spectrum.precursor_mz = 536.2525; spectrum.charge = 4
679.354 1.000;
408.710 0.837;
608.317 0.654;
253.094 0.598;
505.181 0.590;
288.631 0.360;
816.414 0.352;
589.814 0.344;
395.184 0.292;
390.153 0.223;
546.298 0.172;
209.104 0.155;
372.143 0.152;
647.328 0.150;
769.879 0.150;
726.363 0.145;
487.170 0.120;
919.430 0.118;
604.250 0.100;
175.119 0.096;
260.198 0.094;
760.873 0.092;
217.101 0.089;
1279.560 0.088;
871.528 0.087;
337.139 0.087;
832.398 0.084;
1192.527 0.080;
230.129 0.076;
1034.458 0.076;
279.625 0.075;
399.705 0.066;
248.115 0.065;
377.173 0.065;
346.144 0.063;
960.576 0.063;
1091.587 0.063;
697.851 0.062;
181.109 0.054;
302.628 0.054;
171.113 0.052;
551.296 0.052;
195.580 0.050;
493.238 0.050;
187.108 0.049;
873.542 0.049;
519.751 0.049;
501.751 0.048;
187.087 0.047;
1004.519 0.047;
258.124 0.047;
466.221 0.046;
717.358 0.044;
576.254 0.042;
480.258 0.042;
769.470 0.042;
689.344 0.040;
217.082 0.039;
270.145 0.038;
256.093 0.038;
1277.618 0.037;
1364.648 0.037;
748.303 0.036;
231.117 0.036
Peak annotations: b3^2 at 195.580 | b2 at 253.094 | y2 at 260.198 | b5^2 at 302.628 | b6-H2O^2 at 337.139 | b6^2 at 346.144 | b3-H2O at 372.143 | b3 at 390.153 | b4-H2O at 487.170 | b4 at 505.181 | y9^2 at 546.298 | a5 at 576.254 | y10^2 at 589.814 | b5 at 604.250 | y11^2 at 647.328 | y12-NH3^2 at 689.344 | y12^2 at 697.851 | y13-H2O^2 at 717.358 | y13^2 at 726.363 | b7 at 748.303 | y14-H2O^2 at 760.873 | y14^2 at 769.879 | y9 at 1091.587
Likeliest peptide: DHHDVSGTDSPFRETSNIK
Reliability: 99%
Close rivals: none found
Modified residues: none
Molecular formula: C89H136N28O34
Explained intensity: 38%
Backbone bonds with an ion: 10 of 18
Protein match: Urocanate hydratase (hutU, D5RDU2)
Taxon: Fusobacterium nucleatum
Stretches of unproven order: D1-H2, P11-N17, I18-K19

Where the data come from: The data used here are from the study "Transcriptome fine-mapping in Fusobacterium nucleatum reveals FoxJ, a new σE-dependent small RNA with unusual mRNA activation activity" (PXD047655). Source organism: Fusobacterium nucleatum subsp. nucleatum ATCC 23726. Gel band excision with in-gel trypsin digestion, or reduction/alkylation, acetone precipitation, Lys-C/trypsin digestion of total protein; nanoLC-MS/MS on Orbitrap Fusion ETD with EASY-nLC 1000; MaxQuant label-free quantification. Sample conditions: strain: ATCC 23726; material: cells; genome: NZ_CP028109.1. Digestion protease: trypsin. Acquired on Orbitrap Fusion with HCD.